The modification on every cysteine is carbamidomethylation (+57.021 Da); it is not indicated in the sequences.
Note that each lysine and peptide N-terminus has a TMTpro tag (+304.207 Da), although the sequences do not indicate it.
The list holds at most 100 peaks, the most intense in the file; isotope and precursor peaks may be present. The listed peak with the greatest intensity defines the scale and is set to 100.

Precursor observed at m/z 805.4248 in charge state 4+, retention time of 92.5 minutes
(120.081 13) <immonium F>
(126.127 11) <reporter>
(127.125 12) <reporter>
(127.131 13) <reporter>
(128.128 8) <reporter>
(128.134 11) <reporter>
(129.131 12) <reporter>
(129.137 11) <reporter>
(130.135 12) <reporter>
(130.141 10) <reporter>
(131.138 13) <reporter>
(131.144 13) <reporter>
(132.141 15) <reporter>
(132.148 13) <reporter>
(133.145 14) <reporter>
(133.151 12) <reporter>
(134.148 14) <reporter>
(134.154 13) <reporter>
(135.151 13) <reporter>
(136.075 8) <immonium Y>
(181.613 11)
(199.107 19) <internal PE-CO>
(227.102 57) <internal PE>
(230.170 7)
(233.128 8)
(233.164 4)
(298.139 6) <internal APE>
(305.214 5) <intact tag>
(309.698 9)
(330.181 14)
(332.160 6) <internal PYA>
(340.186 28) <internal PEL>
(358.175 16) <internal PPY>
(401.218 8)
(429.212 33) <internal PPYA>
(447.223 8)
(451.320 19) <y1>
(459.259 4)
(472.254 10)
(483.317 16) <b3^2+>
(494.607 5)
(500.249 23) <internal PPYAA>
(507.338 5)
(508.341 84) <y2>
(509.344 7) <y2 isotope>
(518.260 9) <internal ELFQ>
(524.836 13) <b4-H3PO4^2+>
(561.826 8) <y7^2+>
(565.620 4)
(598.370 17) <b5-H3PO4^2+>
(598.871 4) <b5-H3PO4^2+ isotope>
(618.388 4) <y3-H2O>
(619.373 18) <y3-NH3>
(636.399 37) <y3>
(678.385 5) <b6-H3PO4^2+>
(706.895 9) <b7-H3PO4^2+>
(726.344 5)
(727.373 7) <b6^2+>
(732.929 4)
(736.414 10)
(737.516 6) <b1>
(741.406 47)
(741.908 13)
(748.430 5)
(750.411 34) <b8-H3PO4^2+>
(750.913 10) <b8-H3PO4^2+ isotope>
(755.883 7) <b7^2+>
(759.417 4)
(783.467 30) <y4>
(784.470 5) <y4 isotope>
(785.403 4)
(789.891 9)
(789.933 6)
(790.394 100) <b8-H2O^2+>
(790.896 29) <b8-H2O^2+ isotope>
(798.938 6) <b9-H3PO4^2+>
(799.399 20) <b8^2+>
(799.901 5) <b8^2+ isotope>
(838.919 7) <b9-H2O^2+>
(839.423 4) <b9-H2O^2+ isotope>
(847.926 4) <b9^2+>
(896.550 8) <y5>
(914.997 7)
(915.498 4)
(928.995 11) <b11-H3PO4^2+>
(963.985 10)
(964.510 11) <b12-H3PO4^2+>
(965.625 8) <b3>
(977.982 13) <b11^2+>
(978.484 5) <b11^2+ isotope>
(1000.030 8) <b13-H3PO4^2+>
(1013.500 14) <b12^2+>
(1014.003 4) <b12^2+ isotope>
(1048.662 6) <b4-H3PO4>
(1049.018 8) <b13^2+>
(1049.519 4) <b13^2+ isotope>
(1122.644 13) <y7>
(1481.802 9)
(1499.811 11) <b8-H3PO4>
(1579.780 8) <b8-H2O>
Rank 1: KLDT[Phospho]FCGSPPYAAPELFQGK (99%)
Elemental formula: C126[13C]21H228N27[15N]6O42PS; Precursor error: -0.1 ppm; Specificity: one end was not made by the enzyme; Stretches of unproven order: L2-D3, T4-C6, P10-Y11, P14-E15

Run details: Taxonomy: Homo sapiens. Sample conditions: strain: RPE1; material: cells; tmt mix: wild type and Cdh1 mutant, barasertib and untreated. Peptides were produced with trypsin as the protease. For these measurements the instrument was Orbitrap Eclipse and fragmentation was done by HCD.